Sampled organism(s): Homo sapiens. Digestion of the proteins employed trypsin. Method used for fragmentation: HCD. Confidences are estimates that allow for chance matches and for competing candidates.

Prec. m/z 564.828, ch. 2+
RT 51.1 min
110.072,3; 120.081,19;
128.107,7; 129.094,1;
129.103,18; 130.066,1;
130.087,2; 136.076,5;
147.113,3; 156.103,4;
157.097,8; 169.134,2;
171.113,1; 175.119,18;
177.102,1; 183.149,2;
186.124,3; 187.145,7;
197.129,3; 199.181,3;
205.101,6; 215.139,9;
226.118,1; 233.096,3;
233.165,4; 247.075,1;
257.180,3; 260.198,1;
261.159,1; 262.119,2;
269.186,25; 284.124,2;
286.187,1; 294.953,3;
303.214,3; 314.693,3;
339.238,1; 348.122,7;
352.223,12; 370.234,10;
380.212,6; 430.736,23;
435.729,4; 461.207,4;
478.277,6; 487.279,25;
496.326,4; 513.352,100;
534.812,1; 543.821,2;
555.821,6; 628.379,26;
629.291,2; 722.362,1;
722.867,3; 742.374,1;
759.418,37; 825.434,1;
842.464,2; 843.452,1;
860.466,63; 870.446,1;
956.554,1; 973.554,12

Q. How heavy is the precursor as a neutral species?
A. 1127.641 Da. Working: subtract the proton mass 1.00728 from the m/z, then multiply by 2.

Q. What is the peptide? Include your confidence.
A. (+42.01)-LLTMDPIKR [0.99]

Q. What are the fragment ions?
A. a1 at 128.107, b1 at 156.103, y1 at 175.119, internal-LT-CO at 187.145, internal-LT-H2O at 197.129, internal-TM-CO at 205.101, internal-LT at 215.139, internal-TM at 233.096, internal-MD at 247.075, y4++ at 257.180, b2 at 269.186, y2-NH3 at 286.187, y2 at 303.214, y5++ at 314.693, internal-PIK at 339.238, internal-TMD at 348.122, b3-H2O at 352.223, b3 at 370.234, y6++ at 380.212, y7++ at 430.736, internal-LTMD at 461.207, y8-H2O++ at 478.277, y8++ at 487.279, y4-NH3 at 496.326, y4 at 513.352, precursor-H2O++ at 555.821, y5 at 628.379, y6 at 759.418, y7-H2O at 842.464, y7 at 860.466, y8 at 973.554

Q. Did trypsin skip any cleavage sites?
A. The number of missed sites is 1: after K8.

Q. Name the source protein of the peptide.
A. Cyclin-dependent kinase 8 (CDK8, P49336), residues 315 to 323.